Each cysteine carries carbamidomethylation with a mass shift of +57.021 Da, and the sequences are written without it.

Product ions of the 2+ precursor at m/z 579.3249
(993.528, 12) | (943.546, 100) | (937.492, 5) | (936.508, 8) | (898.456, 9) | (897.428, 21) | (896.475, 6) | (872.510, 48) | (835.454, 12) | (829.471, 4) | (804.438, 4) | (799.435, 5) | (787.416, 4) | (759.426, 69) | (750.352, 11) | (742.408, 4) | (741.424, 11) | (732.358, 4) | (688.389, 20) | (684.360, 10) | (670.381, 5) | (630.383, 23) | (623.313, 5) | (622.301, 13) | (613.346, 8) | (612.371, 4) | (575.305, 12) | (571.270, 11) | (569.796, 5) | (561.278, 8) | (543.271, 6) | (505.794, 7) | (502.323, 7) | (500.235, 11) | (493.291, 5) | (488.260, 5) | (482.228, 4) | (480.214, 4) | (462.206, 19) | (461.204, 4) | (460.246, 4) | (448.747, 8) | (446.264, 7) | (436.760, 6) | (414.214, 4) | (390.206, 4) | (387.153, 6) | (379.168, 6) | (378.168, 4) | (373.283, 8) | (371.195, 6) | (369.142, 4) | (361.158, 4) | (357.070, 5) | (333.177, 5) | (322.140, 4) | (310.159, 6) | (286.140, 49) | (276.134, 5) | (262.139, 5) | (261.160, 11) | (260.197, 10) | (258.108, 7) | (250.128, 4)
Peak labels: 258.108 [int EQ], 260.197 [y2+], 286.140 [b3+], 369.142 [int EQE-H2O], 371.195 [int LEQ], 373.283 [y3+], 387.153 [int EQE], 436.760 [y7++], 500.235 [int LEQE], 502.323 [y4+], 612.371 [y5-H2O+], 630.383 [y5+], 759.426 [y6+], 872.510 [y7+], 898.456 [b8+], 943.546 [y8+], 993.528 [b9-H2O+]
Match: DVALEQEILK, 0.99
PTMs: none
Error: +1.1 ppm
Matched intensity: 53%
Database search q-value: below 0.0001
Precursor neutral mass: 1156.635 Da
Order not shown by the fragments: D1-V2, L9-K10

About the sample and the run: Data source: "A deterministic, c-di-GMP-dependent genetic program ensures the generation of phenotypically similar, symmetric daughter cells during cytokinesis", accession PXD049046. The sample was obtained from Myxococcus xanthus. The digesting enzyme was trypsin. Run on Orbitrap Exploris 480, fragmented with HCD.